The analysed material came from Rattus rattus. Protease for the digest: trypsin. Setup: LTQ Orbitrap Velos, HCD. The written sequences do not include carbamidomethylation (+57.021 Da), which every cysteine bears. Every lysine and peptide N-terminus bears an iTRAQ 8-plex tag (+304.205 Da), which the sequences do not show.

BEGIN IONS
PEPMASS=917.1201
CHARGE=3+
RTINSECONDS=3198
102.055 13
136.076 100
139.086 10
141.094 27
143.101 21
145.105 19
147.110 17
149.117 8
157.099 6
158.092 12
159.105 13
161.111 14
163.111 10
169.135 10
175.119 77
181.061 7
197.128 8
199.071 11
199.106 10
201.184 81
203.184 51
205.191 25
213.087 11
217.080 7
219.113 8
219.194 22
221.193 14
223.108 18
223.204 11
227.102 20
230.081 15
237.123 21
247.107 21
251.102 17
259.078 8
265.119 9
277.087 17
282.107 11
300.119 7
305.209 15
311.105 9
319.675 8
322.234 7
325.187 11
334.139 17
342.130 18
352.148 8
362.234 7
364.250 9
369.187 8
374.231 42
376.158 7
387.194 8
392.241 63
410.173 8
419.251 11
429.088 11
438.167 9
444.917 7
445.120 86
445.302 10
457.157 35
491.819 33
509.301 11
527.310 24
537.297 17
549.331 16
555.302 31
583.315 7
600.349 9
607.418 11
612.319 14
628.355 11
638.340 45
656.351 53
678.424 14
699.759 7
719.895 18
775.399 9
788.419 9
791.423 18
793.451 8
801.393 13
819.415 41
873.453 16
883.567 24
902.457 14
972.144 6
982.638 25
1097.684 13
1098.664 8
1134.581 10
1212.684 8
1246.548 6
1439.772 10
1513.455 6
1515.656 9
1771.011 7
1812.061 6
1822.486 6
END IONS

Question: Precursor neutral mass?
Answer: 2748.338 Da, the result of (m/z minus 1.00728) times 3.

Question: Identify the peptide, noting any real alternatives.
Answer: SYTYM(+15.99)ESEPEDDVYLKR
Assignment confidence: 99%

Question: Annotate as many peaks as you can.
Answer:
175.119: y1
607.418: y2
883.567: y4
982.638: y5
491.819: y5^2+
1097.684: y6
549.331: y6^2+
1212.684: y7
719.895: y9^2+
392.241: b1
555.302: b2
656.351: b3
819.415: b4
158.092: y1-17
775.399: y10-18^2+
537.297: b2-18
638.340: b3-18
801.393: b4-18
902.457: b5-64
364.250: a1
527.310: a2
628.355: a3
791.423: a4
342.130: int PED
457.157: int PEDD
102.055: immonium E
136.076: immonium Y
305.209: tag ion

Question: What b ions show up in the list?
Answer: b1, b2, b3 and b4.

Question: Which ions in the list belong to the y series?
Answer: y1, y2, y4, y5, y6, y7 and y9.

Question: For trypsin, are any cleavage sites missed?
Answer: 1, on the C-terminal side of K16.